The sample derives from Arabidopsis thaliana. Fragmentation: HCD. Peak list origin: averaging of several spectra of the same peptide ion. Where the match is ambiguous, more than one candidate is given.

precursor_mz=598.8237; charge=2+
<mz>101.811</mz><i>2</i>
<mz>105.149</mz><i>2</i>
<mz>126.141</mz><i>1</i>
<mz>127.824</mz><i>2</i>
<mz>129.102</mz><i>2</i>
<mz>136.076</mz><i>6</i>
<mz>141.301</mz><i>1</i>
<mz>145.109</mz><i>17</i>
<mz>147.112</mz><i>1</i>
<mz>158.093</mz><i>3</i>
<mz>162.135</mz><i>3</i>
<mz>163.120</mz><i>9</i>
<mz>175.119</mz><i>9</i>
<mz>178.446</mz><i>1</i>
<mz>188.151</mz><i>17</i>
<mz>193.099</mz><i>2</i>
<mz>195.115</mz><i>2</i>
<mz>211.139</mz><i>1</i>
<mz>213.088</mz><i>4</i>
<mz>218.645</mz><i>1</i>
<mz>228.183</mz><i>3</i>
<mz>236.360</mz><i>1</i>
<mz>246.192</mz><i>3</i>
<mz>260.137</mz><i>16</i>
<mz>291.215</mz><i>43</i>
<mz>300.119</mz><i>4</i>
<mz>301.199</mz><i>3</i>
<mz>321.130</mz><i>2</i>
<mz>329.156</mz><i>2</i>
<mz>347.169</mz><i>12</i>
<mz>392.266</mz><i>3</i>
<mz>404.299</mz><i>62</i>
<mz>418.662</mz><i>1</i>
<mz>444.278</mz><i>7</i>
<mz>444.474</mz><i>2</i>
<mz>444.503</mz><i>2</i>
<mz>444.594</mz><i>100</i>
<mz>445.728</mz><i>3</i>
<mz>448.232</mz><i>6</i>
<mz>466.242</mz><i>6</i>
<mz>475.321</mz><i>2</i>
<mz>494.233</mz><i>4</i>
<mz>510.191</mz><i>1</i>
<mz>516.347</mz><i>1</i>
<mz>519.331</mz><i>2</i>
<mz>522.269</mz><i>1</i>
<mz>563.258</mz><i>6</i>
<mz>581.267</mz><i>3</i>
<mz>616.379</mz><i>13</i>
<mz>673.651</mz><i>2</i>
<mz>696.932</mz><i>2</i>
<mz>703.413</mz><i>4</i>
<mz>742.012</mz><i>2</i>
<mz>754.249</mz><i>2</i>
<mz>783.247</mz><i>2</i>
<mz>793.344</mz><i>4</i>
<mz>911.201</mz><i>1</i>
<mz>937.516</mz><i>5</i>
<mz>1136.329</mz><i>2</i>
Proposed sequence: (itraq4)-N(deam)SFSPDLK(itraq4) [almost certain, 99%]
Molecular formula: C48[13C]6H85N11[15N]2O17 | Calculated mass: 1195.6328 Da | Bond coverage: 7 of 7 | Species: Arabidopsis thaliana
Ions assigned: tag ion (145.109), int PD (213.088), b1 (260.137), y1 (291.215), int SPD (300.119), b2-H2O (329.156), b2 (347.169), y2 (404.299), a3 (466.242), b3 (494.233), y3 (519.331), b4-H2O (563.258), b4 (581.267), y4 (616.379), y5 (703.413), b6 (793.344), y7 (937.516)